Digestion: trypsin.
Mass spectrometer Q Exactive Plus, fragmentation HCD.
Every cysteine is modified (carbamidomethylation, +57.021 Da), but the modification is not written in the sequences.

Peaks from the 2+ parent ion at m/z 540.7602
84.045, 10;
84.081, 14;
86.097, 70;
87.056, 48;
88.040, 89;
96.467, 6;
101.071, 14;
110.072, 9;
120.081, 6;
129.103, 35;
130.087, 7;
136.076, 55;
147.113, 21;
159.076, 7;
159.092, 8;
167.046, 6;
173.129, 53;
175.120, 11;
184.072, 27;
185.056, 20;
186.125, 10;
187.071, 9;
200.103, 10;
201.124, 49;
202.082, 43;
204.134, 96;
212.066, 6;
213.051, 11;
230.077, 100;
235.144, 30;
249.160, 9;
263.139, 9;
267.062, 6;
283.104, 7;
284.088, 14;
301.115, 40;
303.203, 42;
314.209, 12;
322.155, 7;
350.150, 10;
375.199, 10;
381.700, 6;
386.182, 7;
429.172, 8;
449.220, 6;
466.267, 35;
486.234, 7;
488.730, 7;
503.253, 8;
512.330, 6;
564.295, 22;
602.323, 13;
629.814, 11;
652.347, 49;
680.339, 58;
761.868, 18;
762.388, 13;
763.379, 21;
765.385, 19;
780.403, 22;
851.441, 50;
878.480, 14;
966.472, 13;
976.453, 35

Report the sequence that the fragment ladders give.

Converting the precursor at m/z 540.7602 (2+) to neutral mass gives 1079.506 Da.

y series, read from the C-terminus, starting from water plus a proton (19.018):
y1 147.113: +128.095 = K
y2 204.134: +57.021 = G
y3 303.203: +99.069 = V
y4 466.267: +163.064 = Y
y5 652.347: +186.080 = W
y6 780.403: +128.056 = Q
y7 851.441: +71.038 = A
y8 966.472: +115.031 = D
Step from the last y ion to MH+: 114.04 = N

We read the b series from the N-terminus, starting from a proton (1.007):
b2 230.077: +229.070 = a mass that would fit D + N
b3 301.115: +71.038 = A
b4 429.172: +128.057 = Q

With a calculated mass of 1079.504 Da, NDAQWYVGK is the matched peptide.

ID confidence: confident
Ions assigned:
mz,ion
230.077,b2+
204.134,y2+
88.040,immonium D
136.076,immonium Y
851.441,y7+
652.347,y5+
87.056,a1+
202.082,a2+
303.203,y3+
301.115,b3+
129.103,y1-H2O+
466.267,y4+
235.144,internal YV-CO
780.403,y6+
763.379,y6-NH3+
147.113,y1+
101.071,immonium Q
84.081,immonium K-NH3
284.088,b3-NH3+
966.472,y8+
213.051,b2-NH3+
84.045,immonium Q-NH3
200.103,internal AQ
186.125,y2-H2O+
350.150,internal WY
187.071,internal DA
263.139,internal YV
429.172,b4+
159.092,immonium W
386.182,internal AQW
130.087,y1-NH3+
283.104,b3-H2O+
159.076,internal DA-CO
322.155,internal WY-CO
212.066,b2-H2O+
449.220,internal WYV